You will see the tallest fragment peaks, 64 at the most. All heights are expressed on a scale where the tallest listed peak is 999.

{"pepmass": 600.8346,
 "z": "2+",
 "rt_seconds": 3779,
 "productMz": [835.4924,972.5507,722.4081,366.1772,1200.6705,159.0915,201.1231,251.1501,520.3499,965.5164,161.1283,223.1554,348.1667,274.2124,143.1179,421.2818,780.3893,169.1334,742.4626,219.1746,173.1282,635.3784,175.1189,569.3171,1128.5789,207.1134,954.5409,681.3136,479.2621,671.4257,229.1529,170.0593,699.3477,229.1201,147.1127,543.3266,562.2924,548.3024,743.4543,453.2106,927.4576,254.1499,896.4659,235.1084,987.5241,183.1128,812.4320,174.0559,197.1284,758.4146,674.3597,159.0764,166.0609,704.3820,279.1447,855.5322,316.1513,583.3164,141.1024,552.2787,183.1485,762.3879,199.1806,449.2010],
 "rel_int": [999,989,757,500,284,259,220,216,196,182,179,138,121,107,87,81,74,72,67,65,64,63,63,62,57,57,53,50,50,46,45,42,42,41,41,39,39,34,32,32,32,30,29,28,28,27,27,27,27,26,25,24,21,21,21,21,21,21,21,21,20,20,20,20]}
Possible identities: no reliable match

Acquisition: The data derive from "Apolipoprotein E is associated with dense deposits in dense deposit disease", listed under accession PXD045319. The sample material stems from Homo sapiens. Sample details: material: laser-microdissected glomeruli (FFPE kidney biopsy); clinical group: dense deposit disease. The protease here was trypsin.